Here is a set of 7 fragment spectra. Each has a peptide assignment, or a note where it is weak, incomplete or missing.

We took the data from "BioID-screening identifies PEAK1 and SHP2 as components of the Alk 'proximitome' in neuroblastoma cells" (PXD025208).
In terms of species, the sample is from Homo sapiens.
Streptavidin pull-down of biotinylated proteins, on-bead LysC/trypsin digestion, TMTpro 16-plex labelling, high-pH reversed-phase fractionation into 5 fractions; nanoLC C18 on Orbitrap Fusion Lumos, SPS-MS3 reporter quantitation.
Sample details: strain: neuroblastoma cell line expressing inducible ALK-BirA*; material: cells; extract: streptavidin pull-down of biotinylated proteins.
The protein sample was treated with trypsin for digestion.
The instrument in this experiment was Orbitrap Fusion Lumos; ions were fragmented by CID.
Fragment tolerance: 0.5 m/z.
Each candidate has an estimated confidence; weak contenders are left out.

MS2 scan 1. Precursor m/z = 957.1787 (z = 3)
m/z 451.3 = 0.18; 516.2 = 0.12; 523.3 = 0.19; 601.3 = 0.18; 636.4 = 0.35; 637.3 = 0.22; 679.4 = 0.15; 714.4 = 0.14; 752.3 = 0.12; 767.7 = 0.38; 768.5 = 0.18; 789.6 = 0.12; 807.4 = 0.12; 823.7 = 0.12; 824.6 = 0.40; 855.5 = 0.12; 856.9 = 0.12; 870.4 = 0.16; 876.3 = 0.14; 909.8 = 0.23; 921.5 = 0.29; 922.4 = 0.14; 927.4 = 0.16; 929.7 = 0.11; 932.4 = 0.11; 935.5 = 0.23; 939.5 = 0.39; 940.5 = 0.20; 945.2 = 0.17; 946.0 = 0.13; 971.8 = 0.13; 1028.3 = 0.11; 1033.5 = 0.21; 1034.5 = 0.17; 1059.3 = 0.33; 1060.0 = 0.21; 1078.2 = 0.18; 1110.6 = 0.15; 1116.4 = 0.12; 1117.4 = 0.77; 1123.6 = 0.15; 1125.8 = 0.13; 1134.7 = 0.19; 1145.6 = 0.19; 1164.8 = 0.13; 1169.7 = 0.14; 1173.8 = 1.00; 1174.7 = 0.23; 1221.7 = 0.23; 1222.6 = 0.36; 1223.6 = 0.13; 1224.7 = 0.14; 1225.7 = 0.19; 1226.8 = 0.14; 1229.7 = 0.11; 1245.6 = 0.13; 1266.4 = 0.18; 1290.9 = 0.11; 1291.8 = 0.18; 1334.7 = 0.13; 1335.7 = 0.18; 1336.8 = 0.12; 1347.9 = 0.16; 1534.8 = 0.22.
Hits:
1. [TMTpro]-IGAAIQEELGYNC[Methylthio]QTGGVIAEILR picked at isotope +1 (likely)
Ions assigned:
m/z 601.3: y5
m/z 714.4: y6
m/z 856.9: b13++
m/z 870.4: y8
m/z 927.4: y9
m/z 971.8: b15++
m/z 1028.3: b17++ or y10
m/z 1078.2: b18++
m/z 1134.7: b19++
m/z 1229.7: b9
m/z 1347.9: b23++

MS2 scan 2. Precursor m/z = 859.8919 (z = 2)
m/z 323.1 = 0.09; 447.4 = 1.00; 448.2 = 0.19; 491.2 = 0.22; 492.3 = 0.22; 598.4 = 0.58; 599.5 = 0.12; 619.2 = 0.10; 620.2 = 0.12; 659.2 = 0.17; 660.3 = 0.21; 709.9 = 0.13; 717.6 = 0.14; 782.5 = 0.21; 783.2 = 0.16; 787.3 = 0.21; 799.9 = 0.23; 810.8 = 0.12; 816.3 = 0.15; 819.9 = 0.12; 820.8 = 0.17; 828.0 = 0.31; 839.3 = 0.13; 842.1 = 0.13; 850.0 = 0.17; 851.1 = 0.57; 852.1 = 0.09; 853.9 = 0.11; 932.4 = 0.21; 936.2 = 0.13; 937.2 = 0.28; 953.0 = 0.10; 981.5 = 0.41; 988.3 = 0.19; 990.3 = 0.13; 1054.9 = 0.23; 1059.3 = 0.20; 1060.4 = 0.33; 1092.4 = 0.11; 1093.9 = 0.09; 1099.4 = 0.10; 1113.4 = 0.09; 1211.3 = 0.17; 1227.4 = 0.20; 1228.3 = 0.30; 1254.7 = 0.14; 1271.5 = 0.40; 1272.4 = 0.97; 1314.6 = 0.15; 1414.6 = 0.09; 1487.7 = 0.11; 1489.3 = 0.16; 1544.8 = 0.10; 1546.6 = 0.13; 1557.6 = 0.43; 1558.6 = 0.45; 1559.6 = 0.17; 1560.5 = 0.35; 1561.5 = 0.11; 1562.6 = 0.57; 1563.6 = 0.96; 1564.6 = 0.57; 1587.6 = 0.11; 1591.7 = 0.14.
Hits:
1. [TMTpro]-WQYC[Methylthio]GAPDGSQR picked at isotope +1 (near certain)
Ions assigned:
m/z 447.4: y4
m/z 448.2: y4 isotope
m/z 491.2: b1
m/z 619.2: b2
m/z 659.2: y6
m/z 782.5: b3
m/z 787.3: y8
m/z 936.2: y9
m/z 988.3: b5
m/z 1059.3: b6
m/z 1099.4: y10
m/z 1227.4: y11
m/z 1271.5: b8

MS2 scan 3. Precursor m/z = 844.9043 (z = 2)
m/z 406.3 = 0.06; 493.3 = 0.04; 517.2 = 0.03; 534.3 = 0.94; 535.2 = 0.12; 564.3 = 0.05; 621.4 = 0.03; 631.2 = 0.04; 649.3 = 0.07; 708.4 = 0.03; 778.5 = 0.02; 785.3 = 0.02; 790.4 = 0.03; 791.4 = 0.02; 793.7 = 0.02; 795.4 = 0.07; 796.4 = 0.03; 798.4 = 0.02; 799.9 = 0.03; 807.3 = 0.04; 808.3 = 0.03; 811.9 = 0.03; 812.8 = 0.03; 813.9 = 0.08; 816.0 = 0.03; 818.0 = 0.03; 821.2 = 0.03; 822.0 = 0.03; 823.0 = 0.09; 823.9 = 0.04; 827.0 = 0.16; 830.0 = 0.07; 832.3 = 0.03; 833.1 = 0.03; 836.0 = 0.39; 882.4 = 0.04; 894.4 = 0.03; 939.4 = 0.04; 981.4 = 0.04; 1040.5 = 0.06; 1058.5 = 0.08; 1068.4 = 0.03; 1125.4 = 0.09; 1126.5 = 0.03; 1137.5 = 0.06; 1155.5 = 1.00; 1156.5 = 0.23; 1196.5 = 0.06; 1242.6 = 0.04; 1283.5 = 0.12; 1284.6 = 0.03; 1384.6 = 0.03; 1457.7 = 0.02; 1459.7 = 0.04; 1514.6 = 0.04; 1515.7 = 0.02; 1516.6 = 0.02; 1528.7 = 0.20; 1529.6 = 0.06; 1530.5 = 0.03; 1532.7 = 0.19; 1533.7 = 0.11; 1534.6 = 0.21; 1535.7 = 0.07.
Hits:
1. [TMTpro]-TSAGSSSGTN[Deamidated]SSGQR (near certain)
Ions assigned:
m/z 406.3: b1
m/z 493.3: b2
m/z 517.2: y5-NH3
m/z 534.3: y5
m/z 535.2: y5 isotope
m/z 564.3: b3
m/z 621.4: b4
m/z 631.2: y6-H2O
m/z 649.3: y6
m/z 708.4: b5
m/z 790.4: y8-NH3
m/z 795.4: b6
m/z 796.4: b6 isotope
m/z 807.3: y8
m/z 808.3: y8 isotope
m/z 836.0: precursor-H2O++
m/z 882.4: b7
m/z 894.4: y9
m/z 939.4: b8
m/z 981.4: y10
m/z 1040.5: b9
m/z 1068.4: y11
m/z 1125.4: y12
m/z 1126.5: y12 isotope
m/z 1137.5: b10-H2O
m/z 1155.5: b10
m/z 1156.5: b10 isotope
m/z 1196.5: y13
m/z 1242.6: b11
m/z 1283.5: y14
m/z 1284.6: y14 isotope
m/z 1514.6: b14
m/z 1515.7: b14 isotope

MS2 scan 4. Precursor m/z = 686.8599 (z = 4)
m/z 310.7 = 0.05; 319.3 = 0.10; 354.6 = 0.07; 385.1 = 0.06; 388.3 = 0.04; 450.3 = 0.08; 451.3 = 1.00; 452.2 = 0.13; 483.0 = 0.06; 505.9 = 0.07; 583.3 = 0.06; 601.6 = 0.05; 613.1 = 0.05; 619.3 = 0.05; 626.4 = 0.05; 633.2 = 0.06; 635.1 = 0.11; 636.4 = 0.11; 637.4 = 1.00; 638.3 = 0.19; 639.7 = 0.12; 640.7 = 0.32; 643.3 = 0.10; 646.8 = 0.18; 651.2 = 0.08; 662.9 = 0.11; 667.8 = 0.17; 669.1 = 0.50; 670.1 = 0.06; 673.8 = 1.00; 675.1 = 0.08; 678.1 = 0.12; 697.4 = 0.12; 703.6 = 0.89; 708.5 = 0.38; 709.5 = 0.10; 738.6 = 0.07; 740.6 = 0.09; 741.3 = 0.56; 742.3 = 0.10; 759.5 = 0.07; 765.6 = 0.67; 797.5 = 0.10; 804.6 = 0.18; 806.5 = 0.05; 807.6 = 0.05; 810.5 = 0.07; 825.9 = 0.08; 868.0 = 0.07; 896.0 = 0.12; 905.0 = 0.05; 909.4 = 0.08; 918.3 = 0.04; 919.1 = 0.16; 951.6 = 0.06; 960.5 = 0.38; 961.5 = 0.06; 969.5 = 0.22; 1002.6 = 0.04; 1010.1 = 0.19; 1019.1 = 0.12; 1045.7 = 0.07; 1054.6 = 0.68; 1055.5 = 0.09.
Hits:
1. [TMTpro]-YDSAPATDGSGT[Dehydrated]ALGWTVAWK[TMTpro] (toss-up)
2. [TMTpro]-YDSAPATDGS[Dehydrated]GTALGWTVAWK[TMTpro] (long shot)
3. [TMTpro]-YDSAPATD[Dehydrated]GSGTALGWTVAWK[TMTpro] (long shot)
Ions assigned for the first candidate:
m/z 319.3: y2++
m/z 451.3: y1
m/z 452.2: y1 isotope
m/z 583.3: b2
m/z 619.3: y2-H2O
m/z 626.4: b10-H2O++
m/z 637.4: y2
m/z 638.3: y2 isotope
m/z 708.5: y3
m/z 709.5: y3 isotope
m/z 738.6: y11++
m/z 741.3: b4
m/z 742.3: b4 isotope
m/z 797.5: b14++
m/z 807.6: y4
m/z 825.9: b15++
m/z 868.0: y14++
m/z 909.4: b6
m/z 960.5: b17-H2O++
m/z 969.5: b17++
m/z 1002.6: y17++
m/z 1010.1: b18-H2O++
m/z 1019.1: b18++
m/z 1054.6: b19++

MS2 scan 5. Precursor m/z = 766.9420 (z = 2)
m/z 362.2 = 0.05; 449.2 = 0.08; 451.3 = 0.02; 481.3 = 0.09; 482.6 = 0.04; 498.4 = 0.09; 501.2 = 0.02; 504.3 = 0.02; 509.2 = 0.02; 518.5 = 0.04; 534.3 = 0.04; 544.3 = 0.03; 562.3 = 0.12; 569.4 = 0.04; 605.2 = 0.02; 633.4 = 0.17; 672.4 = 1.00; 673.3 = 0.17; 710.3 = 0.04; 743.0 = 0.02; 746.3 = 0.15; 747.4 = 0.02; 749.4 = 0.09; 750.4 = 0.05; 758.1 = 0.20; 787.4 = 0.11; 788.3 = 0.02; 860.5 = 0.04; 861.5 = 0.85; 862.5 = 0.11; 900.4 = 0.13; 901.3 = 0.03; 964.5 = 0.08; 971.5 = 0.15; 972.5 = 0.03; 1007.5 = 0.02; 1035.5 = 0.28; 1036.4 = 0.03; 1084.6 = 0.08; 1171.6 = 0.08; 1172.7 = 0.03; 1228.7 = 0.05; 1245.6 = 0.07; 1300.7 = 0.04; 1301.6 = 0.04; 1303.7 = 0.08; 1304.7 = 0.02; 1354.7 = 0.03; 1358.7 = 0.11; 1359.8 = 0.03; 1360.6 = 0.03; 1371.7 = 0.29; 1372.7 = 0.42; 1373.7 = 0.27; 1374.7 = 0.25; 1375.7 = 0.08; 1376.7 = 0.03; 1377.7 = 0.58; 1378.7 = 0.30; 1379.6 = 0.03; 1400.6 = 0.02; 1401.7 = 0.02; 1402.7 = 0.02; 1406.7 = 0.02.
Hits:
1. [TMTpro]-GSLALDCAPLLR (near certain)
Ions assigned:
m/z 362.2: b1
m/z 449.2: b2
m/z 481.3: y4-NH3
m/z 498.4: y4
m/z 534.3: a3
m/z 544.3: b3-H2O
m/z 562.3: b3
m/z 569.4: y5
m/z 633.4: b4
m/z 672.4: y6
m/z 673.3: y6 isotope
m/z 746.3: b5
m/z 747.4: b5 isotope
m/z 758.1: precursor-H2O++
m/z 787.4: y7
m/z 788.3: y7 isotope
m/z 861.5: b6
m/z 862.5: b6 isotope
m/z 900.4: y8
m/z 901.3: y8 isotope
m/z 964.5: b7
m/z 971.5: y9
m/z 972.5: y9 isotope
m/z 1007.5: a8
m/z 1035.5: b8
m/z 1036.4: b8 isotope
m/z 1084.6: y10
m/z 1171.6: y11
m/z 1172.7: y11 isotope
m/z 1245.6: b10
m/z 1358.7: b11
m/z 1359.8: b11 isotope

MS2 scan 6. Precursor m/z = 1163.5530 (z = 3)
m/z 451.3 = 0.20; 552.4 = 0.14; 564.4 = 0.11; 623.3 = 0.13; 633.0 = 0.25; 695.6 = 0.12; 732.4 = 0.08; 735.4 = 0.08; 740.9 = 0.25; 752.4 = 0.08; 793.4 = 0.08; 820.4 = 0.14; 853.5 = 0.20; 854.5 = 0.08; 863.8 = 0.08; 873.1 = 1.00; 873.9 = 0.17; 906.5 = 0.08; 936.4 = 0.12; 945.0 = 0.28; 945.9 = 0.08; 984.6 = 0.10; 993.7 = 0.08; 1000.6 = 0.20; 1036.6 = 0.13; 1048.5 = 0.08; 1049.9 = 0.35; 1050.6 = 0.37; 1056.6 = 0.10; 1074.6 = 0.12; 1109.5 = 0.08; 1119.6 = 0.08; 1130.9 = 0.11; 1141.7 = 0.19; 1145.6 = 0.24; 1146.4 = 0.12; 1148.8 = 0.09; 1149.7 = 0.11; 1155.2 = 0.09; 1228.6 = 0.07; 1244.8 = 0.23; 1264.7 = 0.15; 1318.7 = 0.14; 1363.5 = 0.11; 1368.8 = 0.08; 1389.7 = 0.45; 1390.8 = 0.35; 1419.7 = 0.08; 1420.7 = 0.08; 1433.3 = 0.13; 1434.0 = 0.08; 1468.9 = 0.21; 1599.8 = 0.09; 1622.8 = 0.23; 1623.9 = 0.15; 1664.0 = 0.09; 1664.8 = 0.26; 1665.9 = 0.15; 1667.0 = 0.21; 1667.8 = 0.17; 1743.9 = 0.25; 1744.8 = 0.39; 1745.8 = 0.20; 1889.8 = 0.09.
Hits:
1. [TMTpro]-LSEERTEDTDC[Methylthio]DGSPLPEYFTEATK[TMTpro] picked at isotope +1 (near certain)
Ions assigned:
m/z 451.3: y1
m/z 552.4: y2
m/z 623.3: y3
m/z 633.0: b8++
m/z 740.9: b10++
m/z 752.4: y4
m/z 853.5: y5
m/z 854.5: y5 isotope
m/z 873.1: b12++
m/z 936.4: b14-NH3++ or b14-H2O++
m/z 945.0: b14++
m/z 984.6: b15-H2O++
m/z 993.7: b15++
m/z 1000.6: y6
m/z 1049.9: b16++
m/z 1145.6: y7-H2O
m/z 1146.4: y7-H2O isotope
m/z 1149.7: b7
m/z 1244.8: b19++
m/z 1264.7: b8
m/z 1363.5: y21++
m/z 1368.8: b21++
m/z 1389.7: y9
m/z 1390.8: y9 isotope
m/z 1433.3: b22++
m/z 1468.9: b23++
m/z 1599.8: y11
m/z 1743.9: y13
m/z 1744.8: b12
m/z 1745.8: b12 isotope

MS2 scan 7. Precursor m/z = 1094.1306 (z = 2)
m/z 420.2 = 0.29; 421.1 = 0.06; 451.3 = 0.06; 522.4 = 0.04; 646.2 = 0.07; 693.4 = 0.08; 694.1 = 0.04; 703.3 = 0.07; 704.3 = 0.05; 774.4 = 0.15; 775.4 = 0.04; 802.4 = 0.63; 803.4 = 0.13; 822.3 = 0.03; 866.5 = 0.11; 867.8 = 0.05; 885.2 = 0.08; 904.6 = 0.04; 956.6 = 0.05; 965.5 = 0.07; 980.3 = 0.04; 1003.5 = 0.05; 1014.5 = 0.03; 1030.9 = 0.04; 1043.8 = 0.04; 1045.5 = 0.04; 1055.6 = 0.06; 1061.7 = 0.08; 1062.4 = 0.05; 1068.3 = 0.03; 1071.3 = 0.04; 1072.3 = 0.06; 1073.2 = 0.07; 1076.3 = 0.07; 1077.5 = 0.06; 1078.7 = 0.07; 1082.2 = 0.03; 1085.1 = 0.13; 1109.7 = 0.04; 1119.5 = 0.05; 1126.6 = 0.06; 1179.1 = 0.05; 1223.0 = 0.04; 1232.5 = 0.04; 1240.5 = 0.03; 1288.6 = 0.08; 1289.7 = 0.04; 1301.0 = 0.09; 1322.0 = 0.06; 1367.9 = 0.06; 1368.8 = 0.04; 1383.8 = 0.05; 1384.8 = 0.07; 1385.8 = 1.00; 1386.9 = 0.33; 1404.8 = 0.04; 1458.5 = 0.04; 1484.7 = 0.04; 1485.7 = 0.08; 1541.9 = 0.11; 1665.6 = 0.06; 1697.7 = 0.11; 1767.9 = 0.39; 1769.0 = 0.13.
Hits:
1. [TMTpro]-DPEGVPPLLVSQQ[Deamidated]AK[TMTpro] (toss-up)
2. [TMTpro]-DPEGVPPLLVSQ[Deamidated]QAK[TMTpro] (toss-up)
Ions assigned for the first candidate:
m/z 420.2: b1
m/z 421.1: b1 isotope
m/z 451.3: y1
m/z 522.4: y2
m/z 646.2: b3
m/z 693.4: y10++
m/z 703.3: b4
m/z 774.4: a5
m/z 802.4: b5
m/z 803.4: b5 isotope
m/z 866.5: y5
m/z 965.5: y6
m/z 1061.7: y7-NH3
m/z 1078.7: y7
m/z 1085.1: precursor-H2O++
m/z 1367.9: y10-H2O
m/z 1385.8: y10
m/z 1386.9: y10 isotope
m/z 1541.9: y12
m/z 1767.9: y14
m/z 1769.0: y14 isotope